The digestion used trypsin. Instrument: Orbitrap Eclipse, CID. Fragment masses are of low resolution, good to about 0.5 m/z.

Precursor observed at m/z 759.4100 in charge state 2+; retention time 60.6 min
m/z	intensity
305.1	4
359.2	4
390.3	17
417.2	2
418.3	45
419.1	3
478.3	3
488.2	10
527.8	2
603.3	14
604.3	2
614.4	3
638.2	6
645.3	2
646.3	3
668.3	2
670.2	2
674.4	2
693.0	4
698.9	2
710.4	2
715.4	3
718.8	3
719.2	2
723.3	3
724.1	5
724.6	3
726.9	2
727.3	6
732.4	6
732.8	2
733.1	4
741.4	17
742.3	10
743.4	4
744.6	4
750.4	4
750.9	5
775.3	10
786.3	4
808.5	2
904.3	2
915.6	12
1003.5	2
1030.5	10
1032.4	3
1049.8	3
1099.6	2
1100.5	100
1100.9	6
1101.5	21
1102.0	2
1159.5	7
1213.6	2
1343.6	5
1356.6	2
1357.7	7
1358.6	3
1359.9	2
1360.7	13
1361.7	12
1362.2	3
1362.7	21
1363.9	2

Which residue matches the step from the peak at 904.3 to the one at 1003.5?
The observed gap, 99.2, agrees with the residue mass of valine (V), 99.1.

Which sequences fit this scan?
[TMTpro]-IPVEGDDEIAR (prob. 99%)

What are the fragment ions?
359.2 -> y3, 488.2 -> y4, 603.3 -> y5, 775.3 -> y7, 904.3 -> y8, 1003.5 -> y9, 1100.5 -> y10, 418.3 -> b1, 614.4 -> b3, 915.6 -> b6, 1030.5 -> b7, 1159.5 -> b8, 1343.6 -> b10, 390.3 -> a1, 715.4 -> a4, 750.4 -> precursor-H2O^2, 419.1 -> b1+i, 604.3 -> y5+i

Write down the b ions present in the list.
b1, b3, b6, b7, b8 and b10.